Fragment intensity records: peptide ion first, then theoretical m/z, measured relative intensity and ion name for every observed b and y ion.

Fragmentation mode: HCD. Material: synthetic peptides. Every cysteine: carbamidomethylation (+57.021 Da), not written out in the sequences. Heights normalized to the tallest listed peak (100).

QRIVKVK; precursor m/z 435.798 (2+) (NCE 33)
147.113, 62 = y1+; 246.181, 22 = y2+; 285.167, 11 = b2+; 313.211, 3 = b5++;
362.745, 24 = b6++; 374.276, 4 = y3+; 398.251, 10 = b3+; 497.319, 27 = b4+;
586.429, 2 = y5+; 625.414, 100 = b5+; 724.483, 37 = b6+

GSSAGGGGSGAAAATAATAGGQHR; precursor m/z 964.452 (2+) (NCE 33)
175.119, 26 = y1+; 554.279, 23 = y5+; 726.364, 27 = y7+; 797.401, 42 = y8+;
868.438, 92 = y9+; 969.486, 58 = y10+; 1040.523, 84 = y11+; 1111.560, 100 = y12+;
1182.597, 80 = y13+; 1253.635, 40 = y14+; 1310.656, 56 = y15+; 1397.688, 31 = y16+

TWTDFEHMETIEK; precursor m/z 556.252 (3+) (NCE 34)
147.113, 100 = y1+; 276.155, 58 = y2+; 288.134, 67 = b2+; 389.239, 15 = y3+;
444.218, 41 = y7++; 490.287, 34 = y4+; 504.209, 9 = b4+; 582.274, 66 = y9++;
619.330, 26 = y5+; 639.787, 31 = y10++; 690.311, 70 = y11++; 750.370, 56 = y6+;
887.429, 66 = y7+; 1016.472, 22 = y8+; 1163.540, 19 = y9+

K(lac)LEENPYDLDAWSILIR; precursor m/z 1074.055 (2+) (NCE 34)
175.119, 82 = y1+; 288.203, 11 = y2+; 314.207, 87 = b2+; 401.287, 35 = y3+;
443.250, 89 = b3+; 514.371, 12 = y4+; 572.293, 21 = b4+; 601.403, 36 = y5+;
787.482, 18 = y6+; 858.520, 100 = y7+; 973.547, 39 = y8+; 1086.631, 46 = y9+;
1201.658, 35 = y10+; 1364.721, 13 = y11+; 1461.774, 95 = y12+; 1575.817, 14 = y13+

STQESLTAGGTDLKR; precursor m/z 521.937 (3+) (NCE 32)
175.119, 18 = y1+; 189.087, 38 = b2+; 208.653, 5 = y3++; 266.166, 2 = y4++;
303.214, 6 = y2+; 316.690, 7 = y5++; 317.146, 6 = b3+; 345.201, 10 = y6++;
373.711, 32 = y7++; 409.230, 44 = y8++; 416.298, 18 = y3+; 446.188, 6 = b4+;
459.754, 63 = y9++; 516.296, 25 = y10++; 531.325, 11 = y4+; 533.220, 2 = b5+;
559.812, 46 = y11++; 624.333, 53 = y12++; 632.373, 11 = y5+; 688.362, 31 = y13++;
689.394, 29 = y6+; 738.886, 2 = y14++; 746.416, 100 = y7+; 817.453, 73 = y8+;
918.500, 51 = y9+; 1031.584, 8 = y10+; 1118.616, 13 = y11+

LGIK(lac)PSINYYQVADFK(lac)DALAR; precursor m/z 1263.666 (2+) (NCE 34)
171.113, 11 = b2+; 175.119, 100 = y1+; 246.156, 11 = y2+; 284.197, 21 = b3+;
359.240, 7 = y3+; 430.277, 63 = y4+; 484.313, 23 = b4+; 545.304, 12 = y5+;
892.489, 44 = y7+; 1007.516, 14 = y8+; 1078.553, 47 = y9+; 1177.621, 22 = y10+;
1178.613, 25 = y19++; 1221.651, 12 = b10+; 1305.680, 16 = y11+; 1468.743, 23 = y12+;
1745.849, 16 = y14+